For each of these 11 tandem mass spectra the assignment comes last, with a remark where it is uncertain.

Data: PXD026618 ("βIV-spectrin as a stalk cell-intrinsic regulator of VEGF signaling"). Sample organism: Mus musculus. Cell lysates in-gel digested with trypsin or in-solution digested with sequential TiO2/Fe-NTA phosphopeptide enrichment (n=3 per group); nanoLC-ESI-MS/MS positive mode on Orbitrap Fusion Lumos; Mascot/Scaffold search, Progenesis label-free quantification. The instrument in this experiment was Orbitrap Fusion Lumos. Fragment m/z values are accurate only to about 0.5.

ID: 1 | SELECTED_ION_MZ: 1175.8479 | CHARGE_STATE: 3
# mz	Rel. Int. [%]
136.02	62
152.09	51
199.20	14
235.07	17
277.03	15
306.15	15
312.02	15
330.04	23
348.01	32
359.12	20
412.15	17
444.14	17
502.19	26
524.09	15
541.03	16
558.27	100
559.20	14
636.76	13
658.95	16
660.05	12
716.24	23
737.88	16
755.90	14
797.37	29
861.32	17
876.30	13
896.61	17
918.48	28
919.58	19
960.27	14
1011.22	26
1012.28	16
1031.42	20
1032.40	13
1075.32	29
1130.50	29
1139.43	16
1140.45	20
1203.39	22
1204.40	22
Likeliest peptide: no peptide assigned

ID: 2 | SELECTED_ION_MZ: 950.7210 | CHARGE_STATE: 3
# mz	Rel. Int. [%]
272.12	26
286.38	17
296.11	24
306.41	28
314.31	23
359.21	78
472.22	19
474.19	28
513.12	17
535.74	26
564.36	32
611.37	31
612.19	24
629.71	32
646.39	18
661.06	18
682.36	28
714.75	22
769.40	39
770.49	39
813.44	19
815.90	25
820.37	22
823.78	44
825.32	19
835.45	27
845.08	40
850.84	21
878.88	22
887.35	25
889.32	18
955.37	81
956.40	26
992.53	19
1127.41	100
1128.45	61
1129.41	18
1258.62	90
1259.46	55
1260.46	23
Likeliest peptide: not identified

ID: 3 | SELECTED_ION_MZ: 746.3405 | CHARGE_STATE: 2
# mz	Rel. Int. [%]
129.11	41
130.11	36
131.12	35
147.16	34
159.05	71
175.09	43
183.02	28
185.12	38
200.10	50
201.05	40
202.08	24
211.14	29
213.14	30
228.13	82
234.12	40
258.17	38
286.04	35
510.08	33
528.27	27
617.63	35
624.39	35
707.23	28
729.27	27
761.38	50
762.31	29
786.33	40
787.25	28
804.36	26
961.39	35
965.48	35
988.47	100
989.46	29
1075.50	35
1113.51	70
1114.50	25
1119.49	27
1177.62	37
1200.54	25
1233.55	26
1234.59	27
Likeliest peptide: not identified

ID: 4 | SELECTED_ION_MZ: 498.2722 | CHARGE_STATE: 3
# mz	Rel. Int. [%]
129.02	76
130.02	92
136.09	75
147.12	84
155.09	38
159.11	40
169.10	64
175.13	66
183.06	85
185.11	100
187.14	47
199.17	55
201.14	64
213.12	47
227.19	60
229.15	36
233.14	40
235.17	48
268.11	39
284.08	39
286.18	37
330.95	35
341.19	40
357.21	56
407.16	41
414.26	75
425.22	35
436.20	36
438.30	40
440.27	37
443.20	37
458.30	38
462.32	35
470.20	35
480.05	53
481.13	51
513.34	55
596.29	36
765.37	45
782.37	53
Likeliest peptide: no peptide assigned

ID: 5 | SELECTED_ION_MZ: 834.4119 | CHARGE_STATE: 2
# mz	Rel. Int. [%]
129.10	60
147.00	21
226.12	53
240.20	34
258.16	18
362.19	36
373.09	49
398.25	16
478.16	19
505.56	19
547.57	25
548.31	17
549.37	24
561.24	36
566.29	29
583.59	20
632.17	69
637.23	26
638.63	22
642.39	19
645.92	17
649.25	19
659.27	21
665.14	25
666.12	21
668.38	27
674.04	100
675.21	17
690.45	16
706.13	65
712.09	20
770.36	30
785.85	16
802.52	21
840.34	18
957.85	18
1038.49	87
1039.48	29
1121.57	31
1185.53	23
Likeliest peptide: EKPQM(+15.99)PTAHAAQSQK (confidence 99%)
Chemical formula: C69H114N22O24S
Precursor mass error: -0.3 ppm
Backbone bonds with an ion: 9 of 14
Matched peaks: 147.00 -> y1, 362.19 -> y3, 561.24 -> y5, 632.17 -> y6, 840.34 -> y8, 1038.49 -> y10, 1185.53 -> y11, 706.13 -> y13 2+, 770.36 -> y14 2+, 258.16 -> b2, 129.10 -> y1-H2O, 240.20 -> b2-H2O, 1039.48 -> y10 M+1

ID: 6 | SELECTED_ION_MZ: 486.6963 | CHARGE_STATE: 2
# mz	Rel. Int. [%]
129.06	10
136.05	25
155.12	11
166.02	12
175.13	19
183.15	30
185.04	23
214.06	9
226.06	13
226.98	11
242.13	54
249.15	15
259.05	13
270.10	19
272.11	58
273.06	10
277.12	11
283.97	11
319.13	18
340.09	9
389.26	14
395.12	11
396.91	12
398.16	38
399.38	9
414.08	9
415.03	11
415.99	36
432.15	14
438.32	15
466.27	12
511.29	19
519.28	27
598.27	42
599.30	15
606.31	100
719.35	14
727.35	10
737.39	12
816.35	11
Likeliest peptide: M(+15.99)ESLGS(+79.97)PR (confidence 95%) / M(+15.99)ES(+79.97)LGSPR (confidence 5%)
The peaks do not settle the modification site.
Chemical formula: C35H62N11O17PS
Precursor mass error: -0.3 ppm
Backbone bonds with an ion: 3 of 7
Matched peaks under the best match: 175.13 -> y1, 272.11 -> y2, 277.12 -> b2, 398.16 -> y4-H3PO4, 511.29 -> y5-H3PO4, 598.27 -> y6-H3PO4, 727.35 -> y7-H3PO4, 259.05 -> b2-H2O, 249.15 -> a2, 599.30 -> y6-H3PO4 M+1

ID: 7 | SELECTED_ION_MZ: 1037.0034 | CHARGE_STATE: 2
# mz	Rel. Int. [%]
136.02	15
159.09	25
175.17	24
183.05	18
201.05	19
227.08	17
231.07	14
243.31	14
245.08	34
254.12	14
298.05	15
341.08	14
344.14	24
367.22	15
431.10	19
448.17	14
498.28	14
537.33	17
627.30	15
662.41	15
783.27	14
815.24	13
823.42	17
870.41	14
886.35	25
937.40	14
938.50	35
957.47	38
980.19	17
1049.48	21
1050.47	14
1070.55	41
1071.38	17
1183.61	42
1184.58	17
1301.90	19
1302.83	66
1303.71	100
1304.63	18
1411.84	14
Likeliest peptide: DEVM(+15.99)GDNLLLSSVFQFSR (confidence 99%)
Chemical formula: C90H141N23O31S
Precursor mass error: +1.8 ppm
Backbone bonds with an ion: 9 of 17
Matched peaks: 175.17 -> y1, 537.33 -> y4, 783.27 -> y6, 870.41 -> y7, 957.47 -> y8, 1070.55 -> y9, 1183.61 -> y10, 245.08 -> b2, 344.14 -> b3, 227.08 -> b2-H2O, 1071.38 -> y9 M+1, 1184.58 -> y10 M+1

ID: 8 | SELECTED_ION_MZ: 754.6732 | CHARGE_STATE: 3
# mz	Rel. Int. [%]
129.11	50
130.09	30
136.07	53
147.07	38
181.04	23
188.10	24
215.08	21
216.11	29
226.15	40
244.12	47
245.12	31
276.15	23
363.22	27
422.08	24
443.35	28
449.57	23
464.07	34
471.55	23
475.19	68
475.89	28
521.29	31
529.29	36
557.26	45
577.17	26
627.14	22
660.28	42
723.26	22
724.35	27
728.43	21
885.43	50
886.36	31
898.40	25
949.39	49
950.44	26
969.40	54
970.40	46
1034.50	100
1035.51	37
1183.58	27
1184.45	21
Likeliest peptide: YQQHPEDAVDEPQM(+15.99)LTSEK with an M+1 precursor (confidence 99%)
Chemical formula: C95H145N25O37S
Backbone bonds with an ion: 11 of 18
Matched peaks: 147.07 -> y1, 276.15 -> y2, 363.22 -> y3, 464.07 -> y4, 577.17 -> y5, 724.35 -> y6, 949.39 -> y8, 475.19 -> y8 2+, 557.26 -> b4, 898.40 -> b7, 449.57 -> b7 2+, 969.40 -> b8, 1183.58 -> b10, 129.11 -> y1-H2O, 529.29 -> a4, 136.07 -> imm(Y), 950.44 -> y8 M+1, 1184.45 -> b10 M+1

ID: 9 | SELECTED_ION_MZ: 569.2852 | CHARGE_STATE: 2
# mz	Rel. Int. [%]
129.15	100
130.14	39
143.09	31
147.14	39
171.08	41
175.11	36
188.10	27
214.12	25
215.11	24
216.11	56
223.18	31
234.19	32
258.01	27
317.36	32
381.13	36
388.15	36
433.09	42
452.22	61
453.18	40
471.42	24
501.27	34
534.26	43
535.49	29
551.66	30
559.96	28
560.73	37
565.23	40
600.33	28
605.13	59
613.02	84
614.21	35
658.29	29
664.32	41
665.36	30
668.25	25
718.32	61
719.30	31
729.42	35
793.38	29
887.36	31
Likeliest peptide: NTQEVIAM(+15.99)SK with an M+1 precursor (confidence 99%)
Chemical formula: C46H81N13O18S
Backbone bonds with an ion: 8 of 9
Matched peaks: 147.14 -> y1, 234.19 -> y2, 381.13 -> y3, 452.22 -> y4, 565.23 -> y5, 664.32 -> y6, 793.38 -> y7, 216.11 -> b2, 129.15 -> y1-H2O, 668.25 -> b6-NH3, 188.10 -> a2, 559.96 -> p-H2O 2+

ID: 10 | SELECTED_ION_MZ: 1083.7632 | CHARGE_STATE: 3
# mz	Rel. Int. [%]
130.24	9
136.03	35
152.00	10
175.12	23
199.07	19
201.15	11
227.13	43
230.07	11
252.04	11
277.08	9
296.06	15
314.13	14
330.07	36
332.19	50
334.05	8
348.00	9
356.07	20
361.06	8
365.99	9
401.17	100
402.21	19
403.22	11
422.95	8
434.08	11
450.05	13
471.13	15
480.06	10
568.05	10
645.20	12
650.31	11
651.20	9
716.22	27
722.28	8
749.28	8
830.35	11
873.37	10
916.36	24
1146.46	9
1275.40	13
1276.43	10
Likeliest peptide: no reliable match

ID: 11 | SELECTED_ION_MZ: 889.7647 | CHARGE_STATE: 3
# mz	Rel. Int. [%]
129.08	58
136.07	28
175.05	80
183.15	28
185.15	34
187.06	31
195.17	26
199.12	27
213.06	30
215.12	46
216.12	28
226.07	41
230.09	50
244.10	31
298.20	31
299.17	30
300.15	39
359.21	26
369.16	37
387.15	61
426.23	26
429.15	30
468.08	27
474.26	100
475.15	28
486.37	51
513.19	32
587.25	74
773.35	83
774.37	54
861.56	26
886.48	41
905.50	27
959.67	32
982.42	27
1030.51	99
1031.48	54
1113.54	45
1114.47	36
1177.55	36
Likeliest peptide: unknown